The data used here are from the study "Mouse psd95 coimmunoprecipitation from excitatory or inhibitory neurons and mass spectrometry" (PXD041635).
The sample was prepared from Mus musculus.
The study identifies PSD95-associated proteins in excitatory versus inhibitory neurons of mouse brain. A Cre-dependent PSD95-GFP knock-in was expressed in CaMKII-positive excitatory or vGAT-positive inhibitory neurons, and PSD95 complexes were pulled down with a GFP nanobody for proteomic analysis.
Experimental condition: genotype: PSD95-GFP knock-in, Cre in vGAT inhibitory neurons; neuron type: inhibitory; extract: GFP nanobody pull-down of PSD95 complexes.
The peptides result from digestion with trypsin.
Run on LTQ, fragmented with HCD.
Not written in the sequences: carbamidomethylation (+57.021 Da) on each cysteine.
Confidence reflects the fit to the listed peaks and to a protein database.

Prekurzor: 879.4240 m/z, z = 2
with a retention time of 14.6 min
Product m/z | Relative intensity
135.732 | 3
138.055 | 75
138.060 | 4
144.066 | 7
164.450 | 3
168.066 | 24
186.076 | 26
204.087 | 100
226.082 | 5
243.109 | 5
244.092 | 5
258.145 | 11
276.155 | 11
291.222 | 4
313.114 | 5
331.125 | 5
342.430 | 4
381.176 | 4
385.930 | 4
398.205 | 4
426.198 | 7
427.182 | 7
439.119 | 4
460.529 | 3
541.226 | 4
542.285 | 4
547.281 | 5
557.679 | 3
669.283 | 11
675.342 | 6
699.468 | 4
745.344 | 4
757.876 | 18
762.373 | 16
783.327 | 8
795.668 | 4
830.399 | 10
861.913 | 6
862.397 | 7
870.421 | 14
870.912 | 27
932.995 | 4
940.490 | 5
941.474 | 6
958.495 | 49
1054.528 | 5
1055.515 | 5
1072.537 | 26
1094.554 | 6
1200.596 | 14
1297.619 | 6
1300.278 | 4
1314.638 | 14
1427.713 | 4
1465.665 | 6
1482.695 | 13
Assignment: QDSLNQNPVSQRDEK
Reliability: near certain, 99%
Elemental formula: C70H116N24O29
Precursor error: -0.3 ppm
Explained intensity: 51%
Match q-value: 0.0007
Protein match: Glutamate receptor ionotropic, NMDA 2A (Grin2a, P35436)
Location: 1023-1037
Neutral mass: 1756.833 Da
Stretches of unproven order: Q1-D2, P8-V9, R12-D13, E14-K15
Fragment ions: [(276.155, "y2+ +EK"), (547.281, "y4+ +RD"), (675.342, "y5+ +Q"), (762.373, "y6+ +S"), (958.495, "y8+ +PV"), (1072.537, "y9+ +N"), (1200.596, "y10+ +Q"), (1314.638, "y11+ +N"), (1427.713, "y12+ +L"), (757.876, "y13++ +S"), (244.092, "b2+ +QD"), (331.125, "b3+ +S"), (1482.695, "b13+"), (258.145, "y2-H2O+"), (745.344, "y6-NH3+"), (940.490, "y8-H2O+"), (941.474, "y8-NH3+"), (1054.528, "y9-H2O+"), (1055.515, "y9-NH3+"), (1297.619, "y11-NH3+"), (226.082, "b2-H2O+"), (313.114, "b3-H2O+"), (426.198, "b4-H2O+"), (427.182, "b4-NH3+"), (541.226, "b5-NH3+"), (669.283, "b6-NH3+"), (783.327, "b7-NH3+"), (1465.665, "b13-NH3+"), (870.421, "precursor-H2O++"), (870.912, "precursor-NH3++"), (243.109, "int. NQ"), (398.205, "int. NPVS")]